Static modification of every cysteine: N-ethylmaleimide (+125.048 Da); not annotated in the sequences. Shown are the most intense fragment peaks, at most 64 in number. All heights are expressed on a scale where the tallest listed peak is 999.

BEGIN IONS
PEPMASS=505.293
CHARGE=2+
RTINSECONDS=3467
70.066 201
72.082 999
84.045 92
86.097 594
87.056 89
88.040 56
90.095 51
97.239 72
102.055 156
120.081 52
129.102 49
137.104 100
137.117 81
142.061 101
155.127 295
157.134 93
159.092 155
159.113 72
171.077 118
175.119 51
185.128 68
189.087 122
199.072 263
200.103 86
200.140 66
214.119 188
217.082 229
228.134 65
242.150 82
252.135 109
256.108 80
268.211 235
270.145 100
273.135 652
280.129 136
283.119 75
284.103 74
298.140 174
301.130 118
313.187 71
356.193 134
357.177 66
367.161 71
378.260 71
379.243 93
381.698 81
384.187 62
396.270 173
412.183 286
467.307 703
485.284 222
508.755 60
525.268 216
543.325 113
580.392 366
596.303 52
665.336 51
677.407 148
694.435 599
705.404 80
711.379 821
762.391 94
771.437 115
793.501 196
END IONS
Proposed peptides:
  ESVNLAQIK[+8.0142] [0.99]
Mods: a heavy SILAC label on K9
Formula: C37[13C]6H76N10[15N]2O15
Calculated monoisotopic mass: 1008.5695 Da
Explained intensity: 61%
Backbone bonds with an ion: 7 of 8
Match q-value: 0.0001
Source protein: Coatomer subunit delta (deltaCOP, Q9W555)
Position in protein: 123-131
Organism: Drosophila melanogaster
Neutral mass: 1008.571 Da
Residues whose order the peaks leave open: E1-S2
Fragment annotation: imm V = 72.082, imm E-18 = 84.045, imm L/I = 86.097, imm N = 87.056, a1 = 102.055, y1-18 = 137.117, y1 = 155.127, LA-28 internal = 157.134, LA internal = 185.128, a2 = 189.087, b2-18 = 199.072, AQ internal = 200.103, NL-28 internal = 200.140, VN internal = 214.119, b2 = 217.082, NL internal = 228.134, QI internal = 242.150, y2 = 268.211, b3-18 = 298.140, LAQ internal = 313.187, y3-18 = 378.260, y3-17 = 379.243, y3 = 396.270, b4-18 = 412.183, y4 = 467.307, b5-18 = 525.268, y5 = 580.392, b6-18 = 596.303, y6-17 = 677.407, y6 = 694.435, y7 = 793.501

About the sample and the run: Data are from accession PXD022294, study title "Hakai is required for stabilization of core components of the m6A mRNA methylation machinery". This sample is of Drosophila melanogaster origin. Conditions of this sample: strain: S2R+; material: cells; silac mix: Hakai knockdown (heavy) vs lacZ control knockdown (light), forward. The proteins were cleaved with trypsin. Fragmentation by HCD; spectra measured on Q Exactive Plus.